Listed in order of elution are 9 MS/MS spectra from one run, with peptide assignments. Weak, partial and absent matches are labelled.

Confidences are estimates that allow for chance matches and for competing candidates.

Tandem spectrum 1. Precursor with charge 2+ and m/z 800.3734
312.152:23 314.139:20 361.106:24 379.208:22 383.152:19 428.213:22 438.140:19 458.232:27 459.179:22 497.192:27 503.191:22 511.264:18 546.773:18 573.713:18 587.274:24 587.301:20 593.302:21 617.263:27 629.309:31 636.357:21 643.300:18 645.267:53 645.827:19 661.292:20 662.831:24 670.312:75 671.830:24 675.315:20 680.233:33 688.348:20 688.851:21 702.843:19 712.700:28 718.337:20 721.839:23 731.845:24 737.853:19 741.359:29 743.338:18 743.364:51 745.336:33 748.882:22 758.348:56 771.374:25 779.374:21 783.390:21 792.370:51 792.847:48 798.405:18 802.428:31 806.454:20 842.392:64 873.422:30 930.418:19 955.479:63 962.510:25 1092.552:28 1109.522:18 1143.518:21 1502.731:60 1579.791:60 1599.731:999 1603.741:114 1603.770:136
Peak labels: 458.232 y4 | 670.312 y6 +PD | 741.359 y7 +A | 842.392 y8 +T | 955.479 y9 +L | 1092.552 y10 +H | 546.773 y10^2 | 645.267 b6 | 758.348 b7 +L | 930.418 b9 +TA | 617.263 a6 | 1599.731 precursor
First choice: SADAYHLTAPDPEGR - 0.80

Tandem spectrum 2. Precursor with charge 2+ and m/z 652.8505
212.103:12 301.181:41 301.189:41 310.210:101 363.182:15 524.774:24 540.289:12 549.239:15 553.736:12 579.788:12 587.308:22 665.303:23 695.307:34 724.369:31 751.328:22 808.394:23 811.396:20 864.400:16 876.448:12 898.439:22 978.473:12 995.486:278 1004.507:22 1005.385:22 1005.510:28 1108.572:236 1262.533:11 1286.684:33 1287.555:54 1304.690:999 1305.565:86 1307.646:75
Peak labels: 301.189 y3 +PGK | 587.308 y6 +GTQ | 724.369 y7 +H | 811.396 y8 +S | 898.439 y9 +S | 995.486 y10 +P | 1108.572 y11 +L | 310.210 b3 +PVL | 876.448 b9 | 1004.507 b10 +Q | 579.788 b12^2 +PG | 978.473 y10-NH3 | 1304.690 precursor
First choice: PVLPSSHGTQPGK - 0.99
Modified residues: none

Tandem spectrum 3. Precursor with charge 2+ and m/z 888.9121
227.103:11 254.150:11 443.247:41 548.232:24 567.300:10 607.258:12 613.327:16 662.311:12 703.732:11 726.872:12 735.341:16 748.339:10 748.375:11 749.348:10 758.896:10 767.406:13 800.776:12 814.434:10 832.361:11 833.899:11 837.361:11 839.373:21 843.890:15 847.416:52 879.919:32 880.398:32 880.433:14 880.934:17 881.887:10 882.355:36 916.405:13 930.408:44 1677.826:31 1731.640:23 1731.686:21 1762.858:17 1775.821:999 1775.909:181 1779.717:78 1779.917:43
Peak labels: -
First choice: no reliable match

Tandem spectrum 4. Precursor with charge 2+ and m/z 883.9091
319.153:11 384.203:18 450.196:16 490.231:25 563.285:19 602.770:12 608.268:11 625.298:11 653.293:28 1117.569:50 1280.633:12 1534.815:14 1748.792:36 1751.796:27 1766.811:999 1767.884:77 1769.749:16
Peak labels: 450.196 y4 | 563.285 y5 +L | 384.203 b3 +HVF | 602.770 b10^2 | 1766.811 precursor
First choice: HVFSTNQENFLMDGK - 0.60

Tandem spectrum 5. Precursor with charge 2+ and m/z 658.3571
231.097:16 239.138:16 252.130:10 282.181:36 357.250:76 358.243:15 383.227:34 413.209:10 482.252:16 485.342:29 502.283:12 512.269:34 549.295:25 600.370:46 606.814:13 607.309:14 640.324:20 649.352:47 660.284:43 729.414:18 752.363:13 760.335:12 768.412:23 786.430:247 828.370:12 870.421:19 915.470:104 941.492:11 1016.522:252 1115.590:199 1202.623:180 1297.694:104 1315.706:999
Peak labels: 357.250 y3 +PLK | 485.342 y4 +K | 600.370 y5 +D | 729.414 y6 +E | 786.430 y7 +G | 915.470 y8 +E | 1016.522 y9 +T | 1115.590 y10 +V | 1202.623 y11 +S | 768.412 y7-H2O | 549.295 y10-H2O^2 | 282.181 b3-H2O | 383.227 b4-H2O | 512.269 b5-H2O | 649.352 precursor-H2O^2 | 1315.706 precursor | 231.097 int(TE)
First choice: LSVTEGEDKPLK - 0.99
Modified residues: none

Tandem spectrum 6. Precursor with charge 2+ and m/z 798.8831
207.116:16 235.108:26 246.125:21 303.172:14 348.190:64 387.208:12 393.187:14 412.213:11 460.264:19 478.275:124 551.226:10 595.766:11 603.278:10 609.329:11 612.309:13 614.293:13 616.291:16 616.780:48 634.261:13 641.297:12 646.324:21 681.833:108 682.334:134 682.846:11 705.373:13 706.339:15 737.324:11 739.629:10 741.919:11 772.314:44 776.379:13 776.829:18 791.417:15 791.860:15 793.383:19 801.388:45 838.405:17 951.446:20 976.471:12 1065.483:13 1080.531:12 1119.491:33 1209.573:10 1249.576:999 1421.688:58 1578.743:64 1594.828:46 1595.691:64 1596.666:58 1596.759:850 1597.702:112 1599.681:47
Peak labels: 478.275 y4 | 951.446 y8 | 1065.483 y9 +N | 1249.576 y11 +PS | 681.833 y12^2 +L | 235.108 b2 +SF | 348.190 b3 +L | 1119.491 b10 | 460.264 y4-H2O | 616.291 y11-H2O^2 | 616.780 y11-NH3^2 | 1596.759 precursor | 682.334 y12^2 M+1
First choice: SFLPSNNTEEPPHK - 0.75

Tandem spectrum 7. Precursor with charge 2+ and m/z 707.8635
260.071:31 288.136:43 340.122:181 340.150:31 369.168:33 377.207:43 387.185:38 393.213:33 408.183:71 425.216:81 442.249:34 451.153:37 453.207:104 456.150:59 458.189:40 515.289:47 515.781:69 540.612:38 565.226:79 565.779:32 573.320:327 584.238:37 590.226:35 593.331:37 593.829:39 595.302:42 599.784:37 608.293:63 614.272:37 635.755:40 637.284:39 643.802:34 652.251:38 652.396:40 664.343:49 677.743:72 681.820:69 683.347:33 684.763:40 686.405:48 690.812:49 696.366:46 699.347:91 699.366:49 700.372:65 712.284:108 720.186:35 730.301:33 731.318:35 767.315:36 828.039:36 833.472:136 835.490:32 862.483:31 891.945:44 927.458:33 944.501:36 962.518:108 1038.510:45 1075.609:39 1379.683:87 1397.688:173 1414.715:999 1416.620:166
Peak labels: 377.207 y3 +TEK | 573.320 y5 +PV | 686.405 y6 +I | 833.472 y7 +F | 962.518 y8 +E | 1075.609 y9 +L | 593.829 y10^2 +Q[-17.0265] | 340.122 b3 +NNQ[-17.0265] | 453.207 b4 +L | 1038.510 b9 | 944.501 y8-H2O | 565.226 b5-NH3 | 712.284 b6-NH3 | 699.347 precursor-NH3^2 | 1414.715 precursor
First choice: NNQ[-17.0265]LEFIPVTEK - 0.25; alternatively N[-17.0265]NQLEFIPVTEK - 0.25; alternatively NN[-17.0265]QLEFIPVTEK - 0.25
The fragments leave the site open.

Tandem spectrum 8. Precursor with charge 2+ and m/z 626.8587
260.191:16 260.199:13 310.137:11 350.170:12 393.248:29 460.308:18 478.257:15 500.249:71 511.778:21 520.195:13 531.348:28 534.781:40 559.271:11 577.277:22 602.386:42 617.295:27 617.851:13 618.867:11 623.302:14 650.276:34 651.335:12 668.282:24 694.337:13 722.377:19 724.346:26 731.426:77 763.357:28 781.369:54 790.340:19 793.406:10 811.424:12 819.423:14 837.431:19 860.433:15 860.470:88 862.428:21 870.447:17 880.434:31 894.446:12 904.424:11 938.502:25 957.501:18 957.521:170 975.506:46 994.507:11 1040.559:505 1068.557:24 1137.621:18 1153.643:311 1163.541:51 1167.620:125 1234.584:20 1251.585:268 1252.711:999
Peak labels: 260.199 y2 +IK | 460.308 y4 +SL | 531.348 y5 +A | 602.386 y6 +A | 731.426 y7 +E | 860.470 y8 +E | 957.521 y9 +P | 1040.559 y10 +T[-18.0106] | 1153.643 y11 +L | 393.248 b4 | 651.335 b6 +EE | 722.377 b7 +A | 793.406 b8 +A | 880.434 b9 +S | 511.778 y10-H2O^2 | 862.428 b9-H2O | 975.506 b10-H2O | 617.851 precursor-H2O^2 | 1252.711 precursor | 310.137 int(T[-18.0106]PE)
First choice: VLT[-18.0106]PEEAASLIK - 0.90
Modified residues: dehydration on T3

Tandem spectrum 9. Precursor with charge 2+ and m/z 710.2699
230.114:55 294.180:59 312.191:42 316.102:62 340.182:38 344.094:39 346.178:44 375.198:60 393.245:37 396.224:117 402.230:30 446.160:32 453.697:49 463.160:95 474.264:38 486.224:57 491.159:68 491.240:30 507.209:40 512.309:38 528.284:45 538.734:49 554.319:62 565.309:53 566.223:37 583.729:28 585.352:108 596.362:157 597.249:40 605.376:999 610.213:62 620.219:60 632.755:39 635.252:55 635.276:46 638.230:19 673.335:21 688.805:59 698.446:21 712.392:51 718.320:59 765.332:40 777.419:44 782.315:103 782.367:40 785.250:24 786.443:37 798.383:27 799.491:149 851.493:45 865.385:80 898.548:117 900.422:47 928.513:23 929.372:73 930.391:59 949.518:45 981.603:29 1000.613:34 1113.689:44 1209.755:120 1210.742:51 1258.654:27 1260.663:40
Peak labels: 375.198 y3 +EAR | 635.276 y5 +ME | 782.315 y6 +M[+15.9949] | 929.372 y7 +F | 538.734 y8^2 +F | 344.094 b3 +C[+39.9949]AE | 491.159 b4 +F | 638.230 b5 +F | 785.250 b6 +M[+15.9949] | 486.224 y4-H2O | 718.320 y6-CH4SO | 865.385 y7-CH4SO | 620.219 b5-H2O | 316.102 a3 | 463.160 a4
First choice: C[+39.9949]AEFFM[+15.9949]MEEAR - 0.50

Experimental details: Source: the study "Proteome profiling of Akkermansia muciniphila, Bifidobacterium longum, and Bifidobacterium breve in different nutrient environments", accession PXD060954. Biological source: Akkermansia muciniphila ATCC BAA-835. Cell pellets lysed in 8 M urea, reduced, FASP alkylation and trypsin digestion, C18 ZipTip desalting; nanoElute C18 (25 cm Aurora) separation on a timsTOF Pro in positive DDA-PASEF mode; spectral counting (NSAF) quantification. The sample: strain: ATCC BAA-835; treatment: monoculture; medium: BHI base medium; material: cell pellet; time: 24 h. Proteins were digested with trypsin. The experiment used timsTOF Pro as its mass spectrometer.